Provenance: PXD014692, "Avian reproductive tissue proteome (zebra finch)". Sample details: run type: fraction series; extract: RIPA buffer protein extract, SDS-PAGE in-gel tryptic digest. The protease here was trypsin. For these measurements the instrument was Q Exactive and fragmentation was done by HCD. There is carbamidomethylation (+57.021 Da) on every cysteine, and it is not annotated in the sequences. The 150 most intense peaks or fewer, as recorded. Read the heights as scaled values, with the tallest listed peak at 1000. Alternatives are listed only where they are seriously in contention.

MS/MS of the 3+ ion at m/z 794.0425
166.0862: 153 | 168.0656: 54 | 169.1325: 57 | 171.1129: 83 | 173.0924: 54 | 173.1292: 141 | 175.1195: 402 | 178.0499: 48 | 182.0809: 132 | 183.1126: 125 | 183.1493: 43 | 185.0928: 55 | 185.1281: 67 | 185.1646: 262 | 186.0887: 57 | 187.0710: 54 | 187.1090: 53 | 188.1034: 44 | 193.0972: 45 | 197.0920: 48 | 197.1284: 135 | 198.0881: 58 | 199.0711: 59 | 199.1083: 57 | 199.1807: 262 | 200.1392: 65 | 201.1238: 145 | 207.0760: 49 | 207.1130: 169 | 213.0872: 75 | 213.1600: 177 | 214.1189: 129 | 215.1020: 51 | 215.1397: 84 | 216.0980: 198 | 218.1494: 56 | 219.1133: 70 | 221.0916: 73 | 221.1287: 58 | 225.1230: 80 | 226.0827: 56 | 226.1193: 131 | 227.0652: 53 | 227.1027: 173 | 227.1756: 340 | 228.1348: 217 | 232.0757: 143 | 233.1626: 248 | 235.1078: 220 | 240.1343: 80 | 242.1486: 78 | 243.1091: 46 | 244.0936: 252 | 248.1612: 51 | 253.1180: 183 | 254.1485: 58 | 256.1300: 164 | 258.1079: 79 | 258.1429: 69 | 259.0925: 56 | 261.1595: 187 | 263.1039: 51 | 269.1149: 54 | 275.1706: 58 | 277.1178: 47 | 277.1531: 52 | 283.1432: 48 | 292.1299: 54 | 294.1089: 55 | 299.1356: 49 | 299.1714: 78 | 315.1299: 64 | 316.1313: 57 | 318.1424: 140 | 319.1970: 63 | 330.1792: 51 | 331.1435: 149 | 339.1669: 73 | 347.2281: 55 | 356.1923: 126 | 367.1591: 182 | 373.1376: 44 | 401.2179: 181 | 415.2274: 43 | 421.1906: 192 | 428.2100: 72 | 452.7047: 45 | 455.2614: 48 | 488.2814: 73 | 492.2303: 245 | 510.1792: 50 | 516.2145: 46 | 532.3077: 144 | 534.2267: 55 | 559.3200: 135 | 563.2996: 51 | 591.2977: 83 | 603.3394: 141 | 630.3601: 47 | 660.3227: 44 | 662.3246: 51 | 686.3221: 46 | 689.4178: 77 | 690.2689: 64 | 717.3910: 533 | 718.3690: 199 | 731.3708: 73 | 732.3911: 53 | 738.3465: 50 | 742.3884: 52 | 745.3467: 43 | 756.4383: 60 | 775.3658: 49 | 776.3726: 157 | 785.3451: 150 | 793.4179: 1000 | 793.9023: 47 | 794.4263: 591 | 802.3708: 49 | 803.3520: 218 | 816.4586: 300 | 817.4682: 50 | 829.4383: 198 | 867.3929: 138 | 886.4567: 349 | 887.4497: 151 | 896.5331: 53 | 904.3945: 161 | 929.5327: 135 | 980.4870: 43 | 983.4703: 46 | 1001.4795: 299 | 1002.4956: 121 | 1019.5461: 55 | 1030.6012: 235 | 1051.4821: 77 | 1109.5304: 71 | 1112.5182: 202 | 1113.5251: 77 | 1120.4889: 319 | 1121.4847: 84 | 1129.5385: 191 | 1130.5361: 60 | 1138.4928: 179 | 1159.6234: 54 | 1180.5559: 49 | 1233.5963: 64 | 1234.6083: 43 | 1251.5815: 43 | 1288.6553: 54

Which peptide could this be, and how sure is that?
HFCGTSLTFSIQDGPEAGQTVK
Confidence: secure, 99%
Alternative assignments: none

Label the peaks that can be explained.
ion	m/z
EAG internal	258.1079
y5-NH3++	258.1429
y3	347.2281
y8++	415.2274
b8++	452.7047
y5	532.3077
y6	603.3394
b6	690.2689
y7	732.3911
b7-H2O	785.3451
b7	803.3520
y8	829.4383
y9	886.4567
b8	904.3945
y10-H2O	983.4703
y10	1001.4795
b9	1051.4821
y11-NH3	1112.5182
y11-NH3 iso1	1113.5251
b10-H2O	1120.4889
b10-H2O iso1	1121.4847
y11	1129.5385
y11 iso1	1130.5361
b10	1138.4928
b11-H2O	1233.5963
b11-H2O iso1	1234.6083
b11	1251.5815